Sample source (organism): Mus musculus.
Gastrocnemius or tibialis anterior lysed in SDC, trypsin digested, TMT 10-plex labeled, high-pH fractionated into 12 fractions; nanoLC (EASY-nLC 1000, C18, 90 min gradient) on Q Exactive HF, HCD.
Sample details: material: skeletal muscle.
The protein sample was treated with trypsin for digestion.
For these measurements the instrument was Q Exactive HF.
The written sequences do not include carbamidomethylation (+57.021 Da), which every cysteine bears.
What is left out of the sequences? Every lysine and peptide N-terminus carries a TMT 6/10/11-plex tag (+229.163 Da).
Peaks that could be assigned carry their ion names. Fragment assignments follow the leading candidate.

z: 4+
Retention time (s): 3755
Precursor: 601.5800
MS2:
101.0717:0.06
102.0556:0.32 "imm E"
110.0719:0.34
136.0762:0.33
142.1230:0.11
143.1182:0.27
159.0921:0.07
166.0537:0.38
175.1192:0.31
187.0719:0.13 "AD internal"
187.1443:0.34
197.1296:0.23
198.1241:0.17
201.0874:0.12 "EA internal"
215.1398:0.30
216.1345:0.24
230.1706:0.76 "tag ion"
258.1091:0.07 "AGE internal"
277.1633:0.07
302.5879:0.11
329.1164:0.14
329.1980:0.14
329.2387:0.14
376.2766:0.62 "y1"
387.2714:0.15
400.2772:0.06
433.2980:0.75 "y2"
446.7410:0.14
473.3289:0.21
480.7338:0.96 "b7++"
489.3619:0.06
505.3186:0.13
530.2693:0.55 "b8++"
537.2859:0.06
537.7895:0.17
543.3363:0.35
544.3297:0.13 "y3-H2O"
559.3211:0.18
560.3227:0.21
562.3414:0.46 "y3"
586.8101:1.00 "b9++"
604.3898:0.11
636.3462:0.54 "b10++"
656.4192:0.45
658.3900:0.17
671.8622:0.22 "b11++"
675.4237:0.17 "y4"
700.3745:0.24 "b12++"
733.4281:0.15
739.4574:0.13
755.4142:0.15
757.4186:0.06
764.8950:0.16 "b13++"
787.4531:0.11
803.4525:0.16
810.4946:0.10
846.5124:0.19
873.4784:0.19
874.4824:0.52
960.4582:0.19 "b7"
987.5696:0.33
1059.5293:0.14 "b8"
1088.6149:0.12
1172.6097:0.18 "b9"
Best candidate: GRDSEADVLVAGEAELEGK
P(correct): 0.99
PTMs: only the fixed ones
Formula: C96[13C]8H173N25[15N]2O37
Intensity explained: 48%
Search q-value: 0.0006